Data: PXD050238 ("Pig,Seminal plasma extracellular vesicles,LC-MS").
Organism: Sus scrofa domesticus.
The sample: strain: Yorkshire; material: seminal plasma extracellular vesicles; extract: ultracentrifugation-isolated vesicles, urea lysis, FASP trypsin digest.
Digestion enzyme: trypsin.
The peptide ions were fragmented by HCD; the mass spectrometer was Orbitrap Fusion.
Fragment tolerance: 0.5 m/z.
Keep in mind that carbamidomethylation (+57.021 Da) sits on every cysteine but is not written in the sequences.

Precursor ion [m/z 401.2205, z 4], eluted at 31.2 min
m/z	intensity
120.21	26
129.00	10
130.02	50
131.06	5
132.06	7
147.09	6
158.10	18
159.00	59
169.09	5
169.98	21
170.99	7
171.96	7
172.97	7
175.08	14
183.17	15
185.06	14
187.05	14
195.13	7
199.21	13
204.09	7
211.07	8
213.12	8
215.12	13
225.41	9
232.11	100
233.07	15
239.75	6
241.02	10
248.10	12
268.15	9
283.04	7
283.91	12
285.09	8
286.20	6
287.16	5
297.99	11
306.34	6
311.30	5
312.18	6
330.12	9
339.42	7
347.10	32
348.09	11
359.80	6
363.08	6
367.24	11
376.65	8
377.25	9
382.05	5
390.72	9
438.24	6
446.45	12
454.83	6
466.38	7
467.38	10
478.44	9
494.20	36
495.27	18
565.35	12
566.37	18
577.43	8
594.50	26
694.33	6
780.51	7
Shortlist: {"KRPIVWQEAFDGR": "99%"}
Mods: none
Chemical formula: C73H112N22O19
Error: +3.4 ppm
Explained intensity: 46%
Cleavages seen: 8 of 12
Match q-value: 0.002
Source protein: Beta-hexosaminidase subunit beta (HEXB, Q29548)
Precursor neutral mass: 1600.853 Da
Peak labels: y1 (175.08); y2 (232.11); y3 (347.10); y4 (494.20); y5 (565.35); y6 (694.33); b5 (594.50); b6 (780.51); b6^2 (390.72); b7^2 (454.83); y1-17 (158.10); y2-17 (215.12); y3-17 (330.12); b2-17 (268.15); b5-17 (577.43); a5 (566.37); b4^2 or y4^2 (248.10); immonium W (159.00)